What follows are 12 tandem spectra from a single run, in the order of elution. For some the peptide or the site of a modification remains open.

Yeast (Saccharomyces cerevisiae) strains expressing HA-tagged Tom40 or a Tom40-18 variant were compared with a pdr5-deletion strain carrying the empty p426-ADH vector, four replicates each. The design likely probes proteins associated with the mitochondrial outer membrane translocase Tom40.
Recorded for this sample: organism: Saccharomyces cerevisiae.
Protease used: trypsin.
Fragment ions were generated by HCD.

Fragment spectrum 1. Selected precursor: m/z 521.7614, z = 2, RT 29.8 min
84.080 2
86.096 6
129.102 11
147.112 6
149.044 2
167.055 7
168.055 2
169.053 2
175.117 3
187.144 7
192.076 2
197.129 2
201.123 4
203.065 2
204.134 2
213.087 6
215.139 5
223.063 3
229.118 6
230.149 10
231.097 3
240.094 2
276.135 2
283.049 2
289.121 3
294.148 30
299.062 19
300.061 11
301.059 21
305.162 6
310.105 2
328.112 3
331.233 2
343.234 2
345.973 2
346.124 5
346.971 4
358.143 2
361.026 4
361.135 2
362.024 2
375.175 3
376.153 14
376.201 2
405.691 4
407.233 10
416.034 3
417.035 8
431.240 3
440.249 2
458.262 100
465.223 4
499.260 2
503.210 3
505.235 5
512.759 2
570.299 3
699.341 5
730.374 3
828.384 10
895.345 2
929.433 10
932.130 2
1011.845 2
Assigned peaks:
| m/z | ion |
|---|---|
| 147.112 | y(1) +K |
| 499.260 | y(4) +SQH |
| 570.299 | y(5) +A |
| 699.341 | y(6) +E |
| 828.384 | y(7) +E |
| 929.433 | y(8) +T |
| 465.223 | y(8)^2 |
| 215.139 | b(2) +IT |
| 129.102 | y(1)-H2O |
| 405.691 | y(7)-H2O^2 |
| 197.129 | b(2)-H2O |
| 187.144 | a(2) |
| 512.759 | precursor-H2O^2 |
| 84.080 | K-NH3 immonium |
| 86.096 | L/I immonium |
First choice: ITEEASQHK - 0.95
Mods: none; Molecular formula: C43H71N13O17; Observed mass: 1041.508 Da

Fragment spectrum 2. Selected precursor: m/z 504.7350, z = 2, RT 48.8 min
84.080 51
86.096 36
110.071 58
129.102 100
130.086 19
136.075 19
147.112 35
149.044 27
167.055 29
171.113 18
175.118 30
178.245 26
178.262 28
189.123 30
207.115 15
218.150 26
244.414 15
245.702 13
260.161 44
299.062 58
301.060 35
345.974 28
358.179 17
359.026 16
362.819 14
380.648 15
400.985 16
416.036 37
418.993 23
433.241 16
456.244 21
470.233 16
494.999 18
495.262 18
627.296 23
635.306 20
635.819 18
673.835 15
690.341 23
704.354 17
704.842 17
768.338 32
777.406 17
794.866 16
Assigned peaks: none made
First choice: unknown
Observed mass: 1007.455 Da

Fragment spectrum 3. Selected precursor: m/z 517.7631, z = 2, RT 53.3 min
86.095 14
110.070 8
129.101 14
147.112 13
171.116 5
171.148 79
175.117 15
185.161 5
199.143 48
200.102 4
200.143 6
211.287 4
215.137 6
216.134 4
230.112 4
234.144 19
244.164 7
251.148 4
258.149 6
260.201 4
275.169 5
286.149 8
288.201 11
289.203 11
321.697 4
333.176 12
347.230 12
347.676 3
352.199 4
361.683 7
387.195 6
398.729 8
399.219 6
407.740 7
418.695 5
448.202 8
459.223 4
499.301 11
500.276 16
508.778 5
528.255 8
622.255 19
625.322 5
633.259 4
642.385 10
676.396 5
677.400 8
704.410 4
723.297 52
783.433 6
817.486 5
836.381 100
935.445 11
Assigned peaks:
| m/z | ion |
|---|---|
| 147.112 | y(1) +K |
| 333.176 | y(3) +EG |
| 448.202 | y(4) +D |
| 622.255 | y(5) +C[+71.0371] |
| 723.297 | y(6) +T |
| 836.381 | y(7) +I |
| 418.695 | y(7)^2 |
| 935.445 | y(8) +V |
| 199.143 | b(2) +VV |
| 129.101 | y(1)-H2O |
| 459.223 | y(8)-H2O^2 |
| 171.148 | a(2) |
| 215.137 | IT internal |
| 86.095 | L/I immonium |
First choice: VVITC[+71.0371]DEGK - 0.90
Observed mass: 1033.512 Da

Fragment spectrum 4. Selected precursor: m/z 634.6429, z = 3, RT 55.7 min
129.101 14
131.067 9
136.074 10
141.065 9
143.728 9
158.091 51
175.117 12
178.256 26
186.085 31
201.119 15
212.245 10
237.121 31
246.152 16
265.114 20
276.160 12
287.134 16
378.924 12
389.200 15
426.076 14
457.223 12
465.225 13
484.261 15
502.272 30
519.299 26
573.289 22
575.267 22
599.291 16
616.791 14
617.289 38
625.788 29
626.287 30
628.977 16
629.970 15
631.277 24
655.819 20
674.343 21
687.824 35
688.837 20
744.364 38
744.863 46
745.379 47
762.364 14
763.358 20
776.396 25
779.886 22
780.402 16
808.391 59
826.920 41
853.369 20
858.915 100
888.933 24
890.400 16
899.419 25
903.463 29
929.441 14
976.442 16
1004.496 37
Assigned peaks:
| m/z | ion |
|---|---|
| 762.364 | y(6) |
| 899.419 | y(7) +H |
| 631.277 | y(10)^2 +NM[+15.9949]T |
| 687.824 | y(11)^2 +L |
| 744.364 | y(12)^2 +L |
| 779.886 | y(13)^2 +A |
| 808.391 | y(14)^2 +G |
| 858.915 | y(15)^2 +T |
| 186.085 | b(2) +NA |
| 287.134 | b(3) +T |
| 129.101 | y(1)-H2O |
| 655.819 | y(11)-CH4SO^2 |
| 776.396 | y(14)-CH4SO^2 |
| 826.920 | y(15)-CH4SO^2 |
| 158.091 | a(2) |
| 628.977 | precursor-NH3^3 |
| 744.863 | y(12)^2 isotope |
First choice: NATGALLNM[+15.9949]THSEENRK - 0.99
Mods: oxidation on M9; Molecular formula: C76H128N26O29S; Observed mass: 1900.907 Da

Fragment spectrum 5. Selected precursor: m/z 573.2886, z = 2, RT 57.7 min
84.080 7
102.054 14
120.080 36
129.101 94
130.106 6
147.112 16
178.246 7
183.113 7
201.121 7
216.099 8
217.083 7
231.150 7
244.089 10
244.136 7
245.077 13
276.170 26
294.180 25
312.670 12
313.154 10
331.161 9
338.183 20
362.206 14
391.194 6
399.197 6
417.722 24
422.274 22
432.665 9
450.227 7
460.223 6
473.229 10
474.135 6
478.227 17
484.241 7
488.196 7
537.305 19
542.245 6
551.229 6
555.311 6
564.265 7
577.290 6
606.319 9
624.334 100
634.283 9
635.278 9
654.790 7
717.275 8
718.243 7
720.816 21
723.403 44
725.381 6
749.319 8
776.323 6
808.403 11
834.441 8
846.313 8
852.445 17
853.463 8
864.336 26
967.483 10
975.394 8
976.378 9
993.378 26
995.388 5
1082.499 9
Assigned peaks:
| m/z | ion |
|---|---|
| 473.229 | y(8)^2 |
| 201.121 | b(2) +SI |
| 338.183 | b(3) +H |
| 808.403 | b(8) |
| 183.113 | b(2)-H2O |
First choice: SIHNAIGDYR - 0.85 / another sequence or form - 0.15
Mods: none; Molecular formula: C49H76N16O16; Observed mass: 1144.563 Da

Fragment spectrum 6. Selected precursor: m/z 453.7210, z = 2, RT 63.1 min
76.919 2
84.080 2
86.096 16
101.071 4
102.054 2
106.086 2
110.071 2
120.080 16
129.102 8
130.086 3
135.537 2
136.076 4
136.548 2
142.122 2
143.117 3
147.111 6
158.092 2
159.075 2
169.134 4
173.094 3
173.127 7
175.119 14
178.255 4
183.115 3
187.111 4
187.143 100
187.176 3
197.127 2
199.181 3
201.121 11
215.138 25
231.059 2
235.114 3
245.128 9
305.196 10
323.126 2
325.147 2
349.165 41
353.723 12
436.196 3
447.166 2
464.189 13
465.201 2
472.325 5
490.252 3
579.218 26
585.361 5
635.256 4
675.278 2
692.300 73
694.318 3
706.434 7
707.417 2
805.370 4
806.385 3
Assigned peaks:
| m/z | ion |
|---|---|
| 175.119 | y(1) +R |
| 349.165 | y(2) +C[+71.0371] |
| 464.189 | y(3) +D |
| 579.218 | y(4) +D |
| 692.300 | y(5) +L |
| 215.138 | b(2) +TL |
| 158.092 | y(1)-NH3 |
| 447.166 | y(3)-NH3 |
| 675.278 | y(5)-NH3 |
| 197.127 | b(2)-H2O |
| 187.143 | a(2) |
| 231.059 | DD internal |
| 86.096 | L/I immonium |
First choice: TLLDDC[+71.0371]R - 0.90
Observed mass: 905.427 Da

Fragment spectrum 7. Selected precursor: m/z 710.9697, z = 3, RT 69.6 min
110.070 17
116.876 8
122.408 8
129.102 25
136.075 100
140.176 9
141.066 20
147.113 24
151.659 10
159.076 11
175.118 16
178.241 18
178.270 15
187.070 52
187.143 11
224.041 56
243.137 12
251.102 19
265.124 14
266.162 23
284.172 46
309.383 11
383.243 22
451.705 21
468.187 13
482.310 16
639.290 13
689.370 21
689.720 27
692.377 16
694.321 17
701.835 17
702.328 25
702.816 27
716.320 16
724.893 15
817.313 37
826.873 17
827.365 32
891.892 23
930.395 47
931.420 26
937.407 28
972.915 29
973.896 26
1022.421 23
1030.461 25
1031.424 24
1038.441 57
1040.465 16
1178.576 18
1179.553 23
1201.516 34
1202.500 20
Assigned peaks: none made
First choice: none found
Observed mass: 2129.887 Da

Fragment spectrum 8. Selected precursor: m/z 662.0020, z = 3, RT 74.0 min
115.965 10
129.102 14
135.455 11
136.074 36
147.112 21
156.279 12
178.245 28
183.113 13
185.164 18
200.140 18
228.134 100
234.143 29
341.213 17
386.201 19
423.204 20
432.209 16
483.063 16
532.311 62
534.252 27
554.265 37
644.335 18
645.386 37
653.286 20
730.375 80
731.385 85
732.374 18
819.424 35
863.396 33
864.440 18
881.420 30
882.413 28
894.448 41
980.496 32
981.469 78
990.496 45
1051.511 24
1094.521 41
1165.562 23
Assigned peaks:
| m/z | ion |
|---|---|
| 147.112 | y(1) +K |
| 234.143 | y(2) +S |
| 532.311 | y(5) +GQL |
| 645.386 | y(6) +I |
| 819.424 | y(7) +C[+71.0371] |
| 990.496 | y(9) +GN |
| 881.420 | b(8) |
| 1051.511 | b(10) +LG |
| 1165.562 | b(11) +N |
| 129.102 | y(1)-H2O |
| 863.396 | b(8)-H2O |
| 432.209 | b(8)-H2O^2 |
| 185.164 | a(2) |
| 386.201 | GQLS internal |
First choice: LVNHDNTSLGNC[+71.0371]IGQLSK - 0.90
Observed mass: 1982.984 Da

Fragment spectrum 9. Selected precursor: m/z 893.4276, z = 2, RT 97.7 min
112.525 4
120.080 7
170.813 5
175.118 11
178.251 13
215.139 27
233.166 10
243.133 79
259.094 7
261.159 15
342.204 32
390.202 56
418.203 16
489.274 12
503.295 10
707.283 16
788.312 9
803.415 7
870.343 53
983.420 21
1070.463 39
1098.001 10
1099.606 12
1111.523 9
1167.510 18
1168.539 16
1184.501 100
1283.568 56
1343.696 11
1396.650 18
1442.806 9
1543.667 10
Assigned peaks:
| m/z | ion |
|---|---|
| 175.118 | y(1) +R |
| 418.203 | y(3) +EN |
| 707.283 | y(5) +C[+71.0371]D |
| 870.343 | y(6) +Y |
| 983.420 | y(7) +I |
| 1070.463 | y(8) +S |
| 1184.501 | y(9) +N |
| 1283.568 | y(10) +V |
| 1396.650 | y(11) +L |
| 243.133 | b(2) +LE |
| 390.202 | b(3) +F |
| 215.139 | a(2) |
| 233.166 | FL-CO internal |
| 261.159 | FL internal |
| 489.274 | EFLV internal |
| 120.080 | F immonium |
First choice: LEFLVNSIYC[+71.0371]DENR - 0.90
Observed mass: 1784.841 Da

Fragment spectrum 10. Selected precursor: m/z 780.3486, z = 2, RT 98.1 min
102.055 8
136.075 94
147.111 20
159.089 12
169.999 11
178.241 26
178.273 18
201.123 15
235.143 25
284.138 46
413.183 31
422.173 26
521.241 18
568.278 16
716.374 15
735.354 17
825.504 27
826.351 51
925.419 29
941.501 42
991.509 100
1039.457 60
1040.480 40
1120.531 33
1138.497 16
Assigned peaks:
| m/z | ion |
|---|---|
| 147.111 | y(1) +K |
| 826.351 | y(6) |
| 925.419 | y(7) +V |
| 1039.457 | y(8) +N |
| 422.173 | b(3) +[-17.0265]-QFY |
| 521.241 | b(4) +V |
| 1120.531 | y(9)-H2O |
| 102.055 | E immonium |
| 136.075 | Y immonium |
First choice: [-17.0265]-QFYVNVEEEEYK - 0.90
Mods: cyclisation to pyroglutamate on the N-terminus; Molecular formula: C72H98N14O25; Observed mass: 1558.683 Da

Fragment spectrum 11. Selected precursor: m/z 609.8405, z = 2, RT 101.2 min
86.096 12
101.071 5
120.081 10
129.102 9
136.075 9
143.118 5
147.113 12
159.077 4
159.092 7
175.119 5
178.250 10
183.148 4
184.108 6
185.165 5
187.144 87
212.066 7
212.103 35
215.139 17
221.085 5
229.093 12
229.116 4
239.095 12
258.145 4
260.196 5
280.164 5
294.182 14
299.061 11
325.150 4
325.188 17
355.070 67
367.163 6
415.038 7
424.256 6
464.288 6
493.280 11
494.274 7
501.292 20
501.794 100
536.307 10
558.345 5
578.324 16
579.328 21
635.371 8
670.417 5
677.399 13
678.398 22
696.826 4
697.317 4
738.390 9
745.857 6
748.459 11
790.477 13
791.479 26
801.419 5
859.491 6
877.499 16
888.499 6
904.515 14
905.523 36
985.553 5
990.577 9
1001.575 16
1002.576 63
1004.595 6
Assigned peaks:
| m/z | ion |
|---|---|
| 147.113 | y(1) +K |
| 260.196 | y(2) +L |
| 536.307 | y(4) +FE |
| 635.371 | y(5) +V |
| 748.459 | y(6) +L |
| 877.499 | y(7) +E |
| 990.577 | y(8) +L |
| 229.093 | b(2) +NN |
| 129.102 | y(1)-H2O |
| 859.491 | y(7)-H2O |
| 212.066 | b(2)-NH3 |
| 325.150 | b(3)-NH3 |
| 86.096 | L/I immonium |
| 120.081 | F immonium |
First choice: NNLELVFELK - 0.90
Mods: none; Molecular formula: C56H91N13O17; Observed mass: 1217.666 Da

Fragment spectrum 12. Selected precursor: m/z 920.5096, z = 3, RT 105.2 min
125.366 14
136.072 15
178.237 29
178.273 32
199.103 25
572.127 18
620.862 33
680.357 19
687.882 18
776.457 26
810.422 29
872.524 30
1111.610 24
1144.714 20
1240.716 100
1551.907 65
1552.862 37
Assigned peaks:
| m/z | ion |
|---|---|
| 872.524 | y(8) |
| 1240.716 | y(12) |
| 620.862 | y(12)^2 |
| 1551.907 | y(15) +PTI |
| 776.457 | y(15)^2 |
| 680.357 | b(7) |
First choice: [+42.0106]-SAPTPLAEASQIPTIPALSPLTAKQSK - 0.60 / another sequence or form - 0.40
Observed mass: 2758.507 Da